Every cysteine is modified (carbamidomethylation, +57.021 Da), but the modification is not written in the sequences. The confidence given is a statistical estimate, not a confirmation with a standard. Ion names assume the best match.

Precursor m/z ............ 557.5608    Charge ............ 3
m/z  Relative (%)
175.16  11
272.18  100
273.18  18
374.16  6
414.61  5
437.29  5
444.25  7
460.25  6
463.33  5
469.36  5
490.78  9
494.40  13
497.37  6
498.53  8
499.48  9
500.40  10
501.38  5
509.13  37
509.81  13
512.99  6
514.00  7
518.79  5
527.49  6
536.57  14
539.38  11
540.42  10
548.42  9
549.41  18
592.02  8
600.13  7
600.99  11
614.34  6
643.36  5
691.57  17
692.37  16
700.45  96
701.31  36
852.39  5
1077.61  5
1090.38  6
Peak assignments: 175.16 is y1 +R, 272.18 is y2 +P, 444.25 is y4 +GD, 600.99 is y10++, 374.16 is b3 +GCR, 460.25 is b7++, 1090.38 is b9 +NG, 700.45 is b12++ +HGD, 592.02 is y10-H2O++, 536.57 is b9-H2O++
Proposed sequence: GCRPCQCNGHGDPR - 99%
Modified residues: only the fixed ones | Precursor error: -0.9 ppm | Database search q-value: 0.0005 | Protein's organism: Homo sapiens | Precursor neutral mass: 1669.661 Da | Residues whose order the peaks leave open: G1-R3, C5-C7, N8-G9, G11-D12

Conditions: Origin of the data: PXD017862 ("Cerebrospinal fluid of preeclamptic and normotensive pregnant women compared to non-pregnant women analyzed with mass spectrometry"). organism=Homo sapiens. Sample conditions: material: cerebrospinal fluid; clinical group: non-pregnant. Proteins were cut into peptides with trypsin. Mass spectrometer: Orbitrap Fusion Lumos. Fragmentation method: HCD. Fragment masses are of low resolution, good to about 0.5 m/z.